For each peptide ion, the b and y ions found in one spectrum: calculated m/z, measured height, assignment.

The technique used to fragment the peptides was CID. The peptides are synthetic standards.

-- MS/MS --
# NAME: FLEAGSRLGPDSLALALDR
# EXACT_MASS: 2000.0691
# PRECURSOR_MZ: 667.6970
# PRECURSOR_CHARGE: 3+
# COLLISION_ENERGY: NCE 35
	1527.817: 1% <b15>
	1414.733: 1% <b14>
	1396.791: 1% <y13>
	1343.695: 1% <b13>
	1240.690: 1% <y12>
	1230.611: 1% <b12>
	1143.579: 1% <b11>
	1127.605: 1% <y11>
	1070.584: 1% <y10>
	1028.552: 1% <b10>
	973.531: 1% <y9>
	931.500: 4% <b9>
	927.508: 3% <y18^2+>
	913.986: 2% <b18^2+>
	874.478: 4% <b8>
	870.966: 100% <y17^2+>
	858.504: 3% <y8>
	856.473: 4% <b17^2+>
	806.444: 35% <y16^2+>
	799.930: 12% <b16^2+>
	771.472: 36% <y7>
	770.926: 36% <y15^2+>
	764.412: 14% <b15^2+>
	761.394: 3% <b7>
	742.415: 6% <y14^2+>
	707.870: 11% <b14^2+>
	698.899: 10% <y13^2+>
	672.351: 1% <b13^2+>
	658.388: 26% <y6>
	620.848: 2% <y12^2+>
	615.809: 7% <b12^2+>
	605.293: 1% <b6>
	587.351: 20% <y5>
	572.293: 2% <b11^2+>
	564.306: 3% <y11^2+>
	535.796: 10% <y10^2+>
	518.261: 1% <b5>
	514.780: 1% <b10^2+>
	487.269: 1% <y9^2+>
	474.267: 17% <y4>
	466.253: 2% <b9^2+>
	461.239: 5% <b4>
	403.230: 10% <y3>
	390.202: 5% <b3>
	386.240: 1% <y7^2+>
	381.201: 1% <b7^2+>
	294.179: 1% <y5^2+>
	290.146: 3% <y2>
	261.160: 10% <b2>
	202.119: 1% <y3^2+>

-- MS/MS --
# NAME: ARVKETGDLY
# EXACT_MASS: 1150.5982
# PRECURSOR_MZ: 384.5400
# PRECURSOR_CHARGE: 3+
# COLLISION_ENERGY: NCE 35
	857.448: 1% <b8>
	742.421: 1% <b7>
	697.304: 1% <y6>
	685.399: 1% <b6>
	584.352: 1% <b5>
	568.261: 1% <y5>
	485.769: 100% <b9^2+>
	467.214: 1% <y4>
	462.737: 1% <y8^2+>
	455.309: 1% <b4>
	429.227: 2% <b8^2+>
	410.192: 1% <y3>
	343.203: 1% <b6^2+>
	327.214: 1% <b3>
	295.165: 1% <y2>
	228.158: 1% <b4^2+>
	228.146: 1% <b2>
	182.081: 17% <y1>

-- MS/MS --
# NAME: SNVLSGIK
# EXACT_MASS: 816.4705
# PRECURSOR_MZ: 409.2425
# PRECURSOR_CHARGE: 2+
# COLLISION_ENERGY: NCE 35
	730.446: 2% <y7>
	671.372: 9% <b7>
	616.403: 91% <y6>
	558.288: 1% <b6>
	517.334: 100% <y5>
	501.267: 3% <b5>
	414.235: 1% <b4>
	404.250: 34% <y4>
	365.727: 2% <y7^2+>
	317.218: 12% <y3>
	308.705: 4% <y6^2+>
	301.151: 45% <b3>
	260.197: 2% <y2>
	259.171: 1% <y5^2+>
	202.082: 67% <b2>
	147.113: 13% <y1>

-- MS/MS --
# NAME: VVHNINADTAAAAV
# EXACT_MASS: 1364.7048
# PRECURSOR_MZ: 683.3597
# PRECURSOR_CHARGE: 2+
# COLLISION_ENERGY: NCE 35
	1266.644: 1% <y13>
	1248.633: 1% <b13>
	1177.596: 7% <b12>
	1167.575: 1% <y12>
	1106.559: 7% <b11>
	1035.522: 4% <b10>
	1030.516: 1% <y11>
	964.485: 2% <b9>
	916.473: 1% <y10>
	863.437: 2% <b8>
	803.389: 1% <y9>
	748.410: 3% <b7>
	689.346: 1% <y8>
	677.373: 1% <b6>
	633.826: 1% <y13^2+>
	624.820: 100% <b13^2+>
	618.309: 1% <y7>
	589.302: 59% <b12^2+>
	584.291: 1% <y12^2+>
	563.330: 2% <b5>
	553.783: 16% <b11^2+>
	518.265: 3% <b10^2+>
	503.282: 1% <y6>
	450.246: 1% <b4>
	432.222: 1% <b8^2+>
	402.235: 1% <y5>
	336.203: 1% <b3>
	331.198: 1% <y4>
	260.160: 1% <y3>
	199.144: 1% <b2>

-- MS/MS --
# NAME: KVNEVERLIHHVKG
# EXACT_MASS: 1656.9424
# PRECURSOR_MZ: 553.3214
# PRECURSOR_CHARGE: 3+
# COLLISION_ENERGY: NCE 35
	1355.754: 1% <b11>
	1316.743: 1% <y11>
	1218.695: 2% <b10>
	1187.701: 1% <y10>
	1088.632: 1% <y9>
	1081.636: 2% <b9>
	968.552: 1% <b8>
	959.590: 2% <y8>
	855.468: 2% <b7>
	803.489: 2% <y7>
	765.431: 100% <y13^2+>
	727.915: 93% <b12^2+>
	715.897: 49% <y12^2+>
	699.367: 5% <b6>
	690.405: 3% <y6>
	678.381: 42% <b11^2+>
	658.875: 10% <y11^2+>
	609.851: 34% <b10^2+>
	594.354: 8% <y10^2+>
	577.320: 7% <y5>
	570.325: 2% <b5>
	544.820: 17% <y9^2+>
	541.322: 15% <b9^2+>
	480.299: 13% <y8^2+>
	471.256: 7% <b4>
	440.262: 12% <y4>
	428.238: 5% <b7^2+>
	402.248: 2% <y7^2+>
	350.187: 1% <b6^2+>
	342.214: 2% <b3>
	303.203: 7% <y3>
	289.164: 2% <y5^2+>
	236.132: 1% <b4^2+>
	228.171: 5% <b2>
	204.134: 16% <y2>

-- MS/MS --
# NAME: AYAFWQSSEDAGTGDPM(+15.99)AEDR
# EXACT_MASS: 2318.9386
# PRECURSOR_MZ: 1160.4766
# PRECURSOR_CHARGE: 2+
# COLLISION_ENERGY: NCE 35
	1901.765: 5% <b18>
	1867.740: 10% <y17>
	1830.728: 13% <b17>
	1683.692: 1% <b16>
	1681.661: 16% <y16>
	1586.639: 56% <b15>
	1553.602: 65% <y15>
	1471.612: 6% <b14>
	1466.570: 36% <y14>
	1414.591: 19% <b13>
	1379.538: 22% <y13>
	1313.543: 8% <b12>
	1256.522: 36% <b11>
	1250.495: 46% <y12>
	1185.485: 18% <b10>
	1135.468: 42% <y11>
	1124.958: 12% <y20^2+>
	1070.458: 11% <b9>
	1064.431: 95% <y10>
	1043.426: 10% <y19^2+>
	1007.908: 45% <y18^2+>
	1007.410: 45% <y9>
	941.415: 3% <b8>
	934.374: 26% <y17^2+>
	906.362: 51% <y8>
	854.383: 21% <b7>
	849.341: 23% <y7>
	841.334: 1% <y16^2+>
	777.305: 7% <y15^2+>
	767.351: 17% <b6>
	734.314: 100% <y6>
	733.789: 6% <y14^2+>
	690.273: 5% <y13^2+>
	639.293: 11% <b5>
	637.261: 4% <y5>
	568.238: 4% <y11^2+>
	490.226: 10% <y4>
	453.213: 4% <b4>
	419.188: 3% <y3>

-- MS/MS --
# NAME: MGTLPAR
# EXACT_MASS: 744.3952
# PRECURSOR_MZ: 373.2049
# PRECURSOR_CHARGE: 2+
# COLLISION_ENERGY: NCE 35
	614.362: 72% <y6>
	571.291: 21% <b6>
	557.341: 46% <y5>
	456.293: 33% <y4>
	403.201: 22% <b4>
	343.209: 100% <y3>
	307.685: 2% <y6^2+>
	290.117: 25% <b3>
	279.174: 6% <y5^2+>
	246.156: 3% <y2>
	189.069: 21% <b2>
	175.119: 31% <y1>

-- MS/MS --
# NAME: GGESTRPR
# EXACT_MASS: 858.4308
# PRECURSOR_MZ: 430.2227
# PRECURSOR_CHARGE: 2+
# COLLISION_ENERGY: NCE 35
	802.417: 1% <y7>
	745.395: 1% <y6>
	685.326: 20% <b7>
	616.353: 14% <y5>
	588.274: 1% <b6>
	529.320: 2% <y4>
	432.173: 1% <b5>
	428.273: 1% <y3>
	343.167: 3% <b7^2+>
	331.125: 1% <b4>
	308.680: 100% <y5^2+>
	272.172: 1% <y2>
	265.164: 1% <y4^2+>
	244.093: 11% <b3>
	175.119: 21% <y1>

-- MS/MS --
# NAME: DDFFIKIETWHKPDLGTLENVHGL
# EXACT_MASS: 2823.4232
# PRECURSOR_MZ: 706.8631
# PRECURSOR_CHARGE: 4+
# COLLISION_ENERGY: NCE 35
	1560.785: 1% <b12>
	1432.690: 1% <b11>
	1392.748: 1% <y13>
	1318.661: 1% <b22^2+>
	1295.631: 3% <b10>
	1264.653: 2% <y12>
	1250.131: 1% <b21^2+>
	1224.158: 1% <y21^2+>
	1200.597: 3% <b20^2+>
	1167.600: 3% <y11>
	1150.624: 2% <y20^2+>
	1143.576: 4% <b19^2+>
	1109.551: 3% <b9>
	1094.081: 2% <y19^2+>
	1079.054: 11% <b18^2+>
	1052.573: 4% <y10>
	1022.512: 36% <b17^2+>
	1008.504: 8% <b8>
	973.492: 8% <y17^2+>
	971.989: 28% <b16^2+>
	943.478: 26% <b15^2+>
	939.489: 14% <y9>
	908.971: 8% <y16^2+>
	903.806: 5% <y23^3+>
	898.450: 15% <b23^3+>
	886.936: 20% <b14^2+>
	882.468: 11% <y8>
	879.461: 22% <b7>
	879.443: 22% <b22^3+>
	865.464: 41% <y22^3+>
	858.447: 11% <y15^2+>
	833.757: 17% <b21^3+>
	829.422: 8% <b13^2+>
	816.441: 45% <y21^3+>
	800.734: 18% <b20^3+>
	781.420: 39% <y7>
	780.896: 10% <b12^2+>
	767.418: 28% <y20^3+>
	766.377: 8% <b6>
	765.407: 20% <y14^2+>
	762.720: 14% <b19^3+>
	729.723: 17% <y19^3+>
	719.705: 11% <b18^3+>
	716.848: 6% <b11^2+>
	687.025: 3% <y18^3+>
	682.011: 22% <b17^3+>
	668.336: 100% <y6>
	649.330: 42% <y17^3+>
	648.328: 15% <b16^3+>
	648.319: 15% <b10^2+>
	638.282: 17% <b5>
	632.830: 20% <y12^2+>
	629.321: 7% <b15^3+>
	606.316: 7% <y16^3+>
	591.626: 7% <b14^3+>
	584.304: 7% <y11^2+>
	572.634: 9% <y15^3+>
	555.279: 3% <b9^2+>
	553.284: 4% <b13^3+>
	539.294: 32% <y5>
	525.198: 13% <b4>
	510.607: 3% <y14^3+>
	504.755: 4% <b8^2+>
	478.235: 2% <b11^3+>
	470.248: 2% <y9^2+>
	464.921: 1% <y13^3+>
	441.738: 6% <y8^2+>
	440.234: 2% <b7^2+>
	425.251: 7% <y4>
	391.214: 10% <y7^2+>
	378.130: 11% <b3>
	334.672: 2% <y6^2+>
	326.182: 20% <y3>
	270.150: 4% <y5^2+>
	231.061: 5% <b2>
	213.129: 2% <y4^2+>